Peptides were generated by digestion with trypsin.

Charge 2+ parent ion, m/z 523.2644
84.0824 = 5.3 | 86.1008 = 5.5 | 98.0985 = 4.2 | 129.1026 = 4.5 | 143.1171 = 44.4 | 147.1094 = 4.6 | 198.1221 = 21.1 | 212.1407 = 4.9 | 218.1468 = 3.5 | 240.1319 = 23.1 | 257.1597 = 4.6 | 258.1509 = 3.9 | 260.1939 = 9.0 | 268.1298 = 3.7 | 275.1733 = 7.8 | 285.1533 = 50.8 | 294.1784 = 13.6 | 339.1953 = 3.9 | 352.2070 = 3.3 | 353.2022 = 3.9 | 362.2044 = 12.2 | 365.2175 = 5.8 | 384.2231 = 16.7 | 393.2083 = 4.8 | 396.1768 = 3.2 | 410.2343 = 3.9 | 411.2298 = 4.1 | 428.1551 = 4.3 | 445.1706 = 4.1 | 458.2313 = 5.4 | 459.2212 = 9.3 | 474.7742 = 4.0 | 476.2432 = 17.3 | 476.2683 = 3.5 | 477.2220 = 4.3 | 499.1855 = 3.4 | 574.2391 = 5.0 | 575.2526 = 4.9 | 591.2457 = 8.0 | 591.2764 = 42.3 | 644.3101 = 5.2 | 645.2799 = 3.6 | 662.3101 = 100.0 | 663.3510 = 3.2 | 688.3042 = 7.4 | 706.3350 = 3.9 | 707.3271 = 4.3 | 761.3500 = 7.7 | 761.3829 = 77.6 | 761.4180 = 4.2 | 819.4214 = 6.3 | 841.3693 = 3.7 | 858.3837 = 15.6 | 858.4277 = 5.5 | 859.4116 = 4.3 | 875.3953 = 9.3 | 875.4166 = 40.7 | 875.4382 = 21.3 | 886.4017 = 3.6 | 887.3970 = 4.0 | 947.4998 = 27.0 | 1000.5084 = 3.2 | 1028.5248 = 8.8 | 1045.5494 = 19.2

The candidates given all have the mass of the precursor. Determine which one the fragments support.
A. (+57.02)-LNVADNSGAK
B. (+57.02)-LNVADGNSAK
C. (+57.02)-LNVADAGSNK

Selected: A, (+57.02)-LNVADNSGAK. b and y ions that find a matching peak: 10 for A, 8 for B and 7 for C.

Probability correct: 85%
Fragment matches:
129.10  y1-H2O
143.12  a1
218.15  y2
257.16  a2
268.13  b2-NH3
275.17  y3
285.15  b2
362.20  y4
384.22  b3
458.23  y5-H2O
459.22  y5-NH3
476.24  y5
574.24  y6-NH3
591.28  y6
644.31  y7-H2O
645.28  y7-NH3
662.31  y7
761.38  y8
858.38  y9-NH3
875.42  y9